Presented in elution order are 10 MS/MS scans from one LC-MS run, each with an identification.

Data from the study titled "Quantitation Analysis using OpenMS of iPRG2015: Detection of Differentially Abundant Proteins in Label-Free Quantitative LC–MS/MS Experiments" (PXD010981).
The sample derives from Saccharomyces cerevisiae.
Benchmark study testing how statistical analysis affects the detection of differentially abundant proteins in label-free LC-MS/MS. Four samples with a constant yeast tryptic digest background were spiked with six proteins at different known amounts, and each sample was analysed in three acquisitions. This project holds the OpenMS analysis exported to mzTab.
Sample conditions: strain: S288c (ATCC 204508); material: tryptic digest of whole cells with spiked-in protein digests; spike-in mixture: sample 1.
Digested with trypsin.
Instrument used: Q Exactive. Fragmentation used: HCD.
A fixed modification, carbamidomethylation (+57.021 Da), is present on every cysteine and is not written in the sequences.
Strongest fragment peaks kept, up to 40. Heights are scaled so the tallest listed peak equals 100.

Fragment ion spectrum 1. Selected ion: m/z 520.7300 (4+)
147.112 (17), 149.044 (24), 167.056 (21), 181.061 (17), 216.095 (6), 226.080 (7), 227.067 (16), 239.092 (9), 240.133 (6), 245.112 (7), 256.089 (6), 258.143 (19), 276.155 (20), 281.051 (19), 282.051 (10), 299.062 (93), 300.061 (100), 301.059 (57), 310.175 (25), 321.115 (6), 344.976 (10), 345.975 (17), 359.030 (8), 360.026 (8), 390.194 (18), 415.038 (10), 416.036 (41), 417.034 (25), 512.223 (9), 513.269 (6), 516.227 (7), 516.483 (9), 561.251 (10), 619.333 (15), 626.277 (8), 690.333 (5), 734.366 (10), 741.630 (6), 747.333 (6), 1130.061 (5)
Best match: QDGTANDKEGSNEDTKNEK
Match probability: 0.90
Alternatives: none
Fragment matches: 310.175 y(5)++; 276.155 y(2); 258.143 y(2)-H2O; 390.194 y(3); 147.112 y(1); 227.067 b(2)-NH3; 619.333 y(5); 734.366 y(6); 561.251 y(10)++; 516.483 parent-NH3++++; 516.227 parent-H2O++++; 226.080 b(2)-H2O; 216.095 a(2); 747.333 y(13)++

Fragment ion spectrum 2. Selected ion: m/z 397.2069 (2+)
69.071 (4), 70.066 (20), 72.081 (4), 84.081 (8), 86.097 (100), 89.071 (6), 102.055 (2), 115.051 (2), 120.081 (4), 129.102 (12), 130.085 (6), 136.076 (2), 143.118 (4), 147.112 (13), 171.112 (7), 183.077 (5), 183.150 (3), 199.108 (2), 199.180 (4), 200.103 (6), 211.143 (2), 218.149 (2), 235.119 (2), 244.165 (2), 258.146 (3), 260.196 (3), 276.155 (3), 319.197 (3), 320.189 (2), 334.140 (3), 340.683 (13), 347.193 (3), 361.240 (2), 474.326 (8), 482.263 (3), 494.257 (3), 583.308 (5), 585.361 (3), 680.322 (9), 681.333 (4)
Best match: IGEFAEK
Match probability: 0.99
Alternatives: none
Fragment matches: 86.097 imm. L/I; 147.112 y(1); 129.102 y(1)-H2O; 680.322 y(6); 84.081 imm. K-NH3; 171.112 b(2); 130.085 y(1)-NH3; 143.118 a(2); 120.081 imm. F; 347.193 y(3); 334.140 internal-GEF; 276.155 y(2); 494.257 y(4); 258.146 y(2)-H2O; 102.055 imm. E

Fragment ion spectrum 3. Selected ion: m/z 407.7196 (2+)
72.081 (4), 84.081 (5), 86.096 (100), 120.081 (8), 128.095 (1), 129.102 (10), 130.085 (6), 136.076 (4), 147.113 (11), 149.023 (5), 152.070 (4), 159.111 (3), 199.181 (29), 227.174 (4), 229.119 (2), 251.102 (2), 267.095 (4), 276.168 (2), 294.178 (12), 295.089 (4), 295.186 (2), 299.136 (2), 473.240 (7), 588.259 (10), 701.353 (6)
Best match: LLDPNDK
Match probability: 0.98
Alternatives: none
Fragment matches: 86.096 imm. L/I; 199.181 a(2); 147.113 y(1); 129.102 y(1)-H2O; 588.259 y(5); 473.240 y(4); 130.085 y(1)-NH3; 701.353 y(6); 84.081 imm. K-NH3; 227.174 b(2); 229.119 internal-LD

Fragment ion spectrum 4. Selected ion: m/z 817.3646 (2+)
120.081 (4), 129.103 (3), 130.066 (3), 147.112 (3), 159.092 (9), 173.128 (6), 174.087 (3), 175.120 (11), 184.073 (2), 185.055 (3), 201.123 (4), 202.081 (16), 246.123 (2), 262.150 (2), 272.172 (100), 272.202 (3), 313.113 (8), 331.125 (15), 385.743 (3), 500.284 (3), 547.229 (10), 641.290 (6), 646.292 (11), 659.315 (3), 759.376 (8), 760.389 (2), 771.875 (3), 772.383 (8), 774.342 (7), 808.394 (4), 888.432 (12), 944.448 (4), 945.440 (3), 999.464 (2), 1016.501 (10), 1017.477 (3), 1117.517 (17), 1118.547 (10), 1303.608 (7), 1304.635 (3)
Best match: NSEWTQELVCDPR
Match probability: 0.99
Alternatives: none
Fragment matches: 272.172 y(2); 1117.517 y(9); 202.081 b(2); 331.125 b(3); 888.432 y(7); 646.292 y(5); 175.120 y(1); 1016.501 y(8); 547.229 y(4); 159.092 imm. W; 759.376 y(6); 313.113 b(3)-H2O; 1303.608 y(10); 185.055 b(2)-NH3; 174.087 a(2); 184.073 b(2)-H2O; 999.464 y(8)-NH3

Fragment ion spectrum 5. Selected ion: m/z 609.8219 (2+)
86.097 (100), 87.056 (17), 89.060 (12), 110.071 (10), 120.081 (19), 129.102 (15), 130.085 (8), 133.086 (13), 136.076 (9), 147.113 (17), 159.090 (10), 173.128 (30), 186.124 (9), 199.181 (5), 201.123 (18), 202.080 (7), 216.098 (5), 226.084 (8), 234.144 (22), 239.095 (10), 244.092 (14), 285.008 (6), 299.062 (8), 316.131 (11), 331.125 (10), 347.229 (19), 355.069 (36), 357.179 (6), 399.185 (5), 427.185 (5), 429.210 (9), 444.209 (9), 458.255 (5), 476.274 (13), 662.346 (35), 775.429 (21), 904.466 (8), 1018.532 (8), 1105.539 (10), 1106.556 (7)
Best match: LSNEIWELSK
Match probability: 0.99
Alternatives: none
Fragment matches: 86.097 imm. L/I; 662.346 y(5); 173.128 a(2); 234.144 y(2); 775.429 y(6); 347.229 y(3); 201.123 b(2); 147.113 y(1); 87.056 imm. N; 129.102 y(1)-H2O; 244.092 internal-NE; 476.274 y(4); 316.131 internal-WE; 159.090 imm. W; 1105.539 y(9); 331.125 internal-SNE; 444.209 b(4); 429.210 internal-EIW; 904.466 y(7); 1018.532 y(8); 130.085 y(1)-NH3; 226.084 internal-NE-H2O; 202.080 internal-SN; 357.179 internal-NEI; 216.098 internal-NE-CO; 427.185 b(4)-NH3; 458.255 y(4)-H2O

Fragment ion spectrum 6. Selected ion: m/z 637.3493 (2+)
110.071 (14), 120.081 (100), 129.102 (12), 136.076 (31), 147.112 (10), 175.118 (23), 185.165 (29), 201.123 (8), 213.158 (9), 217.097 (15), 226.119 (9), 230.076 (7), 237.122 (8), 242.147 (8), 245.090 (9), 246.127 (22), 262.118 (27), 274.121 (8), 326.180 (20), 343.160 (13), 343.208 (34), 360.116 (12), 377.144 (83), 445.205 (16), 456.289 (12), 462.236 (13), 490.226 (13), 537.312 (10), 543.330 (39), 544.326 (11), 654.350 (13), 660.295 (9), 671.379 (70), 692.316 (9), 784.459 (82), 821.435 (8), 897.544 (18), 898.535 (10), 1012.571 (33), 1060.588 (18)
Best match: FNDIIQSLPAR
Match probability: 0.99
Alternatives: none
Fragment matches: 120.081 imm. F; 377.144 b(3); 784.459 y(7); 671.379 y(6); 343.208 y(3); 1012.571 y(9); 262.118 b(2); 175.118 y(1); 326.180 y(3)-NH3; 897.544 y(8); 490.226 b(4); 654.350 y(6)-NH3; 343.160 internal-NDI; 360.116 b(3)-NH3; 456.289 y(4); 245.090 b(2)-NH3; 242.147 internal-IQ; 201.123 internal-SL; 230.076 internal-ND

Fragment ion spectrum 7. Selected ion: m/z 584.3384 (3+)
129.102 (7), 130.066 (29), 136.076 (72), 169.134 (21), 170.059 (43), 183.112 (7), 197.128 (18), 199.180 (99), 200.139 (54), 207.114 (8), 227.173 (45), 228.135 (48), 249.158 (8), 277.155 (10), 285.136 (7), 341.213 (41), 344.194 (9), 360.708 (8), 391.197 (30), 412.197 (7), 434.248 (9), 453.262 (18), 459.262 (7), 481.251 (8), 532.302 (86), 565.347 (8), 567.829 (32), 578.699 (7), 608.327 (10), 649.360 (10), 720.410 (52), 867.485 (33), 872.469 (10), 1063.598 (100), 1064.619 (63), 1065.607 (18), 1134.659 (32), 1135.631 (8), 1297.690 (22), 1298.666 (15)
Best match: LLNLYAPVFHPTPLR
Match probability: 0.99
Alternatives: none
Fragment matches: 1063.598 y(9); 199.180 a(2); 532.302 y(9)++; 136.076 imm. Y; 720.410 y(6); 227.173 b(2); 341.213 b(3); 867.485 y(7); 1134.659 y(10); 567.829 y(10)++; 391.197 internal-NLY; 1297.690 y(11); 169.134 internal-PV-CO; 197.128 internal-PV; 649.360 y(11)++; 277.155 internal-LY; 434.248 y(7)++; 344.194 internal-PVF; 481.251 internal-PVFH; 249.158 internal-LY-CO; 565.347 y(5)-H2O; 360.708 y(6)++

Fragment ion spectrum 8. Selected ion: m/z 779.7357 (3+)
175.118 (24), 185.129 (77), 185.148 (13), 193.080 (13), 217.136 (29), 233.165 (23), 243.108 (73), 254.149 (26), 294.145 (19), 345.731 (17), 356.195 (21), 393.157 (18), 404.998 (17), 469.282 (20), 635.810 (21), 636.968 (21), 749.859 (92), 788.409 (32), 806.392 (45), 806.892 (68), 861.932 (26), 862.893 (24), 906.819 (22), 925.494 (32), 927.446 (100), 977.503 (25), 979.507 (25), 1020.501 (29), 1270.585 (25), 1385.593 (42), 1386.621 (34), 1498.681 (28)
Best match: LALSVNQLLDCANHGSEQVLR
Match probability: 0.90
Alternatives: none
Fragment matches: 927.446 y(16)++; 749.859 y(13)++; 185.129 b(2); 243.108 internal-NQ; 806.892 y(14)++ 13C; 806.392 y(14)++; 925.494 y(8); 1020.501 y(18)++; 1498.681 y(13); 861.932 y(15)-NH3++; 1270.585 y(11); 175.118 y(1); 356.195 internal-NQL; 635.810 y(11)++

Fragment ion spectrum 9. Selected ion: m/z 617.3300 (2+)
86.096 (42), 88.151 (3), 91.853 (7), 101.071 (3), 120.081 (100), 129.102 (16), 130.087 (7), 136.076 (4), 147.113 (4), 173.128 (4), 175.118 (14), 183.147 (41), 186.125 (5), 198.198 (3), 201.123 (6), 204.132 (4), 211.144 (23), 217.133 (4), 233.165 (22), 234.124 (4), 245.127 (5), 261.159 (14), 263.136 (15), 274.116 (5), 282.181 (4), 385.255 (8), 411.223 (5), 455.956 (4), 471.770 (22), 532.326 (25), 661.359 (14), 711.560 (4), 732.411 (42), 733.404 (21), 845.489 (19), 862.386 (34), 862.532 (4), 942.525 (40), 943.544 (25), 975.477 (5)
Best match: GSFPLAEFPLR
Match probability: 0.90
Alternatives: none
Fragment matches: 120.081 imm. F; 732.411 y(6); 86.096 imm. L/I; 183.147 internal-PL-CO; 942.525 y(8); 532.326 y(4); 211.144 internal-PL; 471.770 y(8)++; 845.489 y(7); 175.118 y(1); 661.359 y(5); 385.255 y(3); 274.116 b(3)-H2O; 245.127 internal-FP; 411.223 internal-PLAE; 282.181 internal-PLA; 217.133 internal-FP-CO

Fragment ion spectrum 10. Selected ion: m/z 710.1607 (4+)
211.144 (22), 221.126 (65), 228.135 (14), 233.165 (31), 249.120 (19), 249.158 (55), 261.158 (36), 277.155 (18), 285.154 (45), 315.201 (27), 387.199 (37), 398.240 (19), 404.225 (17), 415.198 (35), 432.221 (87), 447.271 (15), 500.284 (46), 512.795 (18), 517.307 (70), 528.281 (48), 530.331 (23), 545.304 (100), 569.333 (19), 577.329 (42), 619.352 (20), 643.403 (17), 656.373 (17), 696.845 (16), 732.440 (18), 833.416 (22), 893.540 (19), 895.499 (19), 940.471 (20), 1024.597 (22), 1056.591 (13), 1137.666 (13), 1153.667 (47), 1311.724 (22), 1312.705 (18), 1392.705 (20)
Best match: IYPLIKPGSTVMLLGTPDANLISKPAK
Match probability: 0.90
Alternatives: none
Fragment matches: 249.158 a(2); 1153.667 y(11); 577.329 y(11)++; 315.201 y(3); 530.331 y(5); 1311.724 y(13); 619.352 y(12)-NH3++; 277.155 b(2); 643.403 y(6); 656.373 y(13)++; 1056.591 y(10)